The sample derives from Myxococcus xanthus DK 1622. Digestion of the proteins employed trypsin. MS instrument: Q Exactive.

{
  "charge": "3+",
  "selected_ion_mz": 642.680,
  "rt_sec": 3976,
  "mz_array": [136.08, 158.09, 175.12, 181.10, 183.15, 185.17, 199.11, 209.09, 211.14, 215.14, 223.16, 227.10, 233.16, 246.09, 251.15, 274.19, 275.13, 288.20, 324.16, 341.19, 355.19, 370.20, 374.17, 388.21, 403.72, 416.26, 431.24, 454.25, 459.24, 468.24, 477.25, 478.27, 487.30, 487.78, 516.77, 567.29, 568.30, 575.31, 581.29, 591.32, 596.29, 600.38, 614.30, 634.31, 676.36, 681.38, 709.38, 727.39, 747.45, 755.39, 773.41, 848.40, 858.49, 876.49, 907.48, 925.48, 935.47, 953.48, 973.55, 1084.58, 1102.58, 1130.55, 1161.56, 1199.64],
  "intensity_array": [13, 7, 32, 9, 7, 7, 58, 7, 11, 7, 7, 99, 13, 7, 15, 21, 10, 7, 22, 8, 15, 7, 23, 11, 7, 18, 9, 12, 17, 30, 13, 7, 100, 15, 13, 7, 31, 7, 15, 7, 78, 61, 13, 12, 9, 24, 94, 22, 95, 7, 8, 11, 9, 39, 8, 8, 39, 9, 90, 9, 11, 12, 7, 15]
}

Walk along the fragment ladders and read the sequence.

In neutral form, the 3+ precursor at m/z 642.680 has a mass of 1925.018 Da.

y series, C-terminal end first, starting from the mass of water plus a proton (19.018):
y1 175.12: +156.10 = R
y2 288.20: +113.08 = L/I
y3 416.26: +128.06 = Q
y4 487.30: +71.04 = A
y5 600.38: +113.08 = L/I
y6 747.45: +147.07 = F
y7 876.49: +129.04 = E
y8 973.55: +97.06 = P
y9 1102.58: +129.03 = E
y10 1199.64: +97.06 = P
Last y -> MH+ (whole peptide): 726.39 = an unassigned stretch

Take a proton (1.007) as the start and read the b series from the N-terminus:
b2 227.10: +226.09 = a gap (could be E + P, in either order)
b4 477.25: +250.15 = a gap (could be H + L/I, in either order)
b5 614.30: +137.05 = H
b6 727.39: +113.09 = L/I
b8 953.48: +226.09 = a gap (could be E + P, in either order)

Sequence with mass gaps: [226.09 Da][250.15 Da]HLPEPEFLAQLR. Mass does not tell L from I, so L stands for either.

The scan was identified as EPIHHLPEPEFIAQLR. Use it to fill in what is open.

226.09 = EP (calculated 226.095)
250.15 = IH (calculated 250.143)
Whole peptide: calculated 1925.016 Da, measured 1925.018.

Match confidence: 99%
Assigned peaks:
- y1-NH3, 158.09
- y1, 175.12
- internal-PI-CO, 183.15
- a2, 199.11
- b2-H2O, 209.09
- internal-PI, 211.14
- internal-IH-CO, 223.16
- b2, 227.10
- internal-IH, 251.15
- internal-HH, 275.13
- y2, 288.20
- internal-PEP, 324.16
- b6-H2O²⁺, 355.19
- internal-PEF, 374.17
- internal-IHH, 388.21
- b7-H2O²⁺, 403.72
- y3, 416.26
- b4-H2O, 459.24
- b8-H2O²⁺, 468.24
- b4, 477.25
- y8-H2O²⁺, 478.27
- y4, 487.30
- b9-H2O²⁺, 516.77
- b10-H2O²⁺, 581.29
- y10-H2O²⁺, 591.32
- b5-H2O, 596.29
- y5, 600.38
- b5, 614.30
- b6-H2O, 709.38
- b6, 727.39
- y6, 747.45
- y7-H2O, 858.49
- y7, 876.49
- b8-H2O, 935.47
- b8, 953.48
- y8, 973.55
- y9-H2O, 1084.58
- y9, 1102.58
- b10-H2O, 1161.56
- y10, 1199.64